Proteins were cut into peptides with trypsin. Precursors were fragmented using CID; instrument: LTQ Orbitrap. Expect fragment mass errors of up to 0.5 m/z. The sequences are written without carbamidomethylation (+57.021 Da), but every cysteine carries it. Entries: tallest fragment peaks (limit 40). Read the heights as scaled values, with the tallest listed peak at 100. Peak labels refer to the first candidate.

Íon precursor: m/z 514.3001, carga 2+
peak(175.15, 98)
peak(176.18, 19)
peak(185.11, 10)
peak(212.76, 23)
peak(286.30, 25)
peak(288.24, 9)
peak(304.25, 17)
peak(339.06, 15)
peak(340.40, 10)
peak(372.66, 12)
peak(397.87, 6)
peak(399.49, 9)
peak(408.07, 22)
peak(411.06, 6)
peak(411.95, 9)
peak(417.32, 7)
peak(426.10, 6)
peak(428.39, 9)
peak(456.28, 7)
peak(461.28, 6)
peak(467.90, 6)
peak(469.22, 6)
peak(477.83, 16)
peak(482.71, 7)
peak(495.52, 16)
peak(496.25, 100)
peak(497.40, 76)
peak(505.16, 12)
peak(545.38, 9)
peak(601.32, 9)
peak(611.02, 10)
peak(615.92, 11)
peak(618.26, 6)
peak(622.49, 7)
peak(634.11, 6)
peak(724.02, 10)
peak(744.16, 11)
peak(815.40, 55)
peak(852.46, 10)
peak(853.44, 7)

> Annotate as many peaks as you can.
* 175.15 = y1 +R
* 615.92 = y5
* 744.16 = y6 +Q
* 372.66 = y6++
* 815.40 = y7 +A
* 408.07 = y7++
* 212.76 = b2 +VI
* 411.95 = b4 +AQ
* 611.02 = b6 +AQ
* 724.02 = b7 +L
* 185.11 = a2
* 505.16 = prec-H2O++

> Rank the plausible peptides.
VIAQAQLER, 0.99

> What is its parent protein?
Zinc transport system ATP-binding protein (C8U37_10215, A0A2T5IQ06), residues 118 to 126.

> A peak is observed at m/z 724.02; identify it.
Peak at m/z 724.02, assigned b7: the first 7 residues (VIAQAQL), charge 1+.

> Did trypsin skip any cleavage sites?
None.

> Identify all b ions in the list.
b2, b4, b6 and b7.